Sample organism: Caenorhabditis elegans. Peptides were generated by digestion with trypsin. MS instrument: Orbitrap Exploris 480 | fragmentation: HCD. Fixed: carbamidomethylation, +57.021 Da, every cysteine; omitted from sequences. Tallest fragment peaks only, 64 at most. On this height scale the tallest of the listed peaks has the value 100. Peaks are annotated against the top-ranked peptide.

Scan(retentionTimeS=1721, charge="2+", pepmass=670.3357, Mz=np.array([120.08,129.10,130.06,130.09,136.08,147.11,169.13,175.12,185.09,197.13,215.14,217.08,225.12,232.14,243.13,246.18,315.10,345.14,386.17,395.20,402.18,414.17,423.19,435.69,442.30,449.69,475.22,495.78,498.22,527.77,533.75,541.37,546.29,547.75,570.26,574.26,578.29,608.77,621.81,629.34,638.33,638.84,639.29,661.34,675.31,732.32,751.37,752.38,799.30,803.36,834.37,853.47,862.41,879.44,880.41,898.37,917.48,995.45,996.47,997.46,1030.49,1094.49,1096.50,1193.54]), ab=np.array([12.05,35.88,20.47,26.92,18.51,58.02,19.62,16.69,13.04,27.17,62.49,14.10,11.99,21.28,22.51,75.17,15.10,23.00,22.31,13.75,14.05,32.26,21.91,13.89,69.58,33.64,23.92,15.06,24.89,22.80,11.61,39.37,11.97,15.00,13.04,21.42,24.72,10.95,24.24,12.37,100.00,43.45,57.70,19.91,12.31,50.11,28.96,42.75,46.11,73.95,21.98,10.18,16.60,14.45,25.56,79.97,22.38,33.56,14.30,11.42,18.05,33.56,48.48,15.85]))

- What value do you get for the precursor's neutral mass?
  1338.657 Da, which is the difference m/z − 1.00728 multiplied by 2.

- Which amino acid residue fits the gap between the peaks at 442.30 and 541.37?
  The peaks are 99.07 apart, matching valine (V) with residue mass 99.07.

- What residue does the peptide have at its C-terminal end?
  Lysine, symbol K.

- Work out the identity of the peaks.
  147.11 is y1 | 246.18 is y2 | 442.30 is y4 | 541.37 is y5 | 917.48 is y8 | 527.77 is y9^2 | 578.29 is y10^2 | 621.81 is y11^2 | 185.09 is b2 | 423.19 is b4 | 799.30 is b7 | 898.37 is b8 | 449.69 is b8^2 | 498.22 is b9^2 | 1094.49 is b10 | 547.75 is b10^2 | 1193.54 is b11 | 129.10 is y1-H2O | 130.09 is y1-NH3 | 853.47 is y8-CH4SO | 546.29 is y10-CH4SO^2 | 834.37 is b8-CH4SO | 1030.49 is b10-CH4SO | 395.20 is a4 | 661.34 is precursor-H2O^2

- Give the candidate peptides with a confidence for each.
  * PSTHNM(ox)DVPVVK (prob. 0.99)

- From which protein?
  Eukaryotic translation initiation factor 5A-1 (iff-1, P34563), residues 78 to 89; number of other genes with the same peptide: 1.

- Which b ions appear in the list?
  b2, b4, b7, b8, b9, b10 and b11.